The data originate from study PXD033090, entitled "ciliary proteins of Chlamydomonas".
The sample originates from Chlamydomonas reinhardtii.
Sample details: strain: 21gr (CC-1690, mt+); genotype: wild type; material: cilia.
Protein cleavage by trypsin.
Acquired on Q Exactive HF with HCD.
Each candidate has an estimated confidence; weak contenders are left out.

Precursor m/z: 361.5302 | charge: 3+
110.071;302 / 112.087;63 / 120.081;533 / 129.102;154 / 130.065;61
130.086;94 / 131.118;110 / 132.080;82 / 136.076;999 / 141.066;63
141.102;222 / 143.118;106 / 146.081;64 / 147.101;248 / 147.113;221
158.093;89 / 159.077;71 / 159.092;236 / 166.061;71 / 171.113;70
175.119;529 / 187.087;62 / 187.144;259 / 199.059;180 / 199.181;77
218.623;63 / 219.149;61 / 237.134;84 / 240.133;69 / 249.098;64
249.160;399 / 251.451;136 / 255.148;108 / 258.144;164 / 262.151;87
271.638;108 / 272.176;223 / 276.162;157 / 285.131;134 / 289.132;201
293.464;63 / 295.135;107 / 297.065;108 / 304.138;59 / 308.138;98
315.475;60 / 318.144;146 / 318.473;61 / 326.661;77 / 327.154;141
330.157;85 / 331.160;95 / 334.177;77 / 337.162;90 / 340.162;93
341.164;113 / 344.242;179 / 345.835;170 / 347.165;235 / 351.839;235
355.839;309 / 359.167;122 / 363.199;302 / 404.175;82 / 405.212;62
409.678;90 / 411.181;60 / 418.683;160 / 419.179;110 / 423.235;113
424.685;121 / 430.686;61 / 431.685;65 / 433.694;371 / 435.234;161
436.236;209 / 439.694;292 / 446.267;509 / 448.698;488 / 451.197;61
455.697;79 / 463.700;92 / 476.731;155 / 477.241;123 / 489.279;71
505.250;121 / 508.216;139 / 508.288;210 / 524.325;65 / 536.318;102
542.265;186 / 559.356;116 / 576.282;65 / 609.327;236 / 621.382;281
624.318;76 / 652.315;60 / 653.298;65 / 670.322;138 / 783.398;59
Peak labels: y1 at 175.119 | y2 at 276.162 | y3 at 405.212 | y4 at 542.265 | y4^2 at 271.638 | y5 at 670.322 | y6 at 783.398 | y1-NH3 at 158.093 | y5-H2O at 652.315 | y5-NH3 at 653.298 | y5-H2O^2 at 326.661 | y5-NH3^2 at 327.154 | y7-NH3^2 at 476.731 | a2 at 272.176 | imm H at 110.071 | imm R-NH3 at 112.087 | imm W at 159.092
Peptide call: LWLQHETR (prob. 0.99)
Elemental formula: C49H75N15O13; Calculated mass: 1081.5669 Da; Intensity explained: 17%; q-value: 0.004; From protein: protein-serine/threonine phosphatase (CHLRE_10g443550v5, A0A2K3DAN5); Taxon: Chlamydomonas reinhardtii; Neutral mass: 1081.569 Da